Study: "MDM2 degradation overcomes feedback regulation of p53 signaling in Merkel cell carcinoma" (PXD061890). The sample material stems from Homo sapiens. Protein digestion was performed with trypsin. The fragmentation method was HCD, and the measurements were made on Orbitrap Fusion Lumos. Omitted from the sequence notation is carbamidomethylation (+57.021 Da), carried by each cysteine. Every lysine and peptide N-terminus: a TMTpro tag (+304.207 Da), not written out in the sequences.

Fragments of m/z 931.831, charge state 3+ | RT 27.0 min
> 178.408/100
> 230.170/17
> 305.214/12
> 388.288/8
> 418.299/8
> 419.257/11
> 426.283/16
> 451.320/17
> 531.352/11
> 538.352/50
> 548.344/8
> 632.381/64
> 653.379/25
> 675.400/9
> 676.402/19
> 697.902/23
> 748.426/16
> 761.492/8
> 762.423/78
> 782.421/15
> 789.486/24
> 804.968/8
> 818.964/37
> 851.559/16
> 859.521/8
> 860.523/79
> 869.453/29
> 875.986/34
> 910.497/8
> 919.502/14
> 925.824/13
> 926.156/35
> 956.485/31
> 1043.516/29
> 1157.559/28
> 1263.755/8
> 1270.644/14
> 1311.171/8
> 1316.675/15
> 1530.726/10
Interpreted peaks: [(451.32, "y1"), (538.35, "y2"), (653.38, "y3"), (782.42, "y4"), (869.45, "y5"), (956.49, "y6"), (1043.52, "y7"), (1157.56, "y8"), (1270.64, "y9"), (1530.73, "y11"), (419.26, "b1"), (851.56, "b2"), (426.28, "b2 2+"), (531.35, "b4 2+"), (1263.76, "b6"), (632.38, "b6 2+"), (697.90, "b7 2+"), (762.42, "b8 2+"), (818.96, "b9 2+"), (875.99, "b10 2+"), (919.50, "b11 2+"), (910.50, "b11-H2O 2+"), (925.82, "prec-H2O 3+"), (926.16, "prec-NH3 3+"), (305.21, "intact tag")]
Peptide call: NKPLSDMELNSSSEDSK
Estimated confidence: near certain, 99%
Formula: C99[13C]21H200N24[15N]6O42S
Explained intensity: 65%
Bonds covered: 14 of 16
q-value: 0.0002
Observed mass: 2792.471 Da